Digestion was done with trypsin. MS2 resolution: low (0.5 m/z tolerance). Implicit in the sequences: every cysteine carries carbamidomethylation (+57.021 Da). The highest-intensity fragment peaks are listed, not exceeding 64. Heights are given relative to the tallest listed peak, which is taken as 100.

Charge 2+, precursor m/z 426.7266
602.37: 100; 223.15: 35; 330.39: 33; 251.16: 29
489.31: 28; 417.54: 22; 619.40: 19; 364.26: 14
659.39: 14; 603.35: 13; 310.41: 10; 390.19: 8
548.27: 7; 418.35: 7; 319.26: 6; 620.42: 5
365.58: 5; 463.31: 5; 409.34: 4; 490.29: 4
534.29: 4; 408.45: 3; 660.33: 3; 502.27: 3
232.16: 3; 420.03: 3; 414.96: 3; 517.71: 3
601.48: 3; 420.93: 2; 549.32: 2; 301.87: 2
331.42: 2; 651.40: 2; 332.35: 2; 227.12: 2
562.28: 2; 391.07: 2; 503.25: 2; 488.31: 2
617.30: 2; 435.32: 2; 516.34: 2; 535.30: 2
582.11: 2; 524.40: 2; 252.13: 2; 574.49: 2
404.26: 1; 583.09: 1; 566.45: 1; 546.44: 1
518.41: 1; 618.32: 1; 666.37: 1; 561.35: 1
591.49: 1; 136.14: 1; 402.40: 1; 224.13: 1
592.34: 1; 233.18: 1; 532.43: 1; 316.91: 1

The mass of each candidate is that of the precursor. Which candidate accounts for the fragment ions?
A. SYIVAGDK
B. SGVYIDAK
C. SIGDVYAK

Answer: A
Totals of matched b and y ions: 10 for A, 1 for B and 0 for C.

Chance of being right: 99%
Fragment assignments:
ion	m/z
y6	602.37
a2	223.15
b2	251.16
y5	489.31
p-H2O^2	417.54
b3	364.26
y6 isotope	603.35
y4	390.19
y3	319.26
b4	463.31
y5 isotope	490.29
b5	534.29
y6^2	301.87
y4 isotope	391.07
b5 isotope	535.30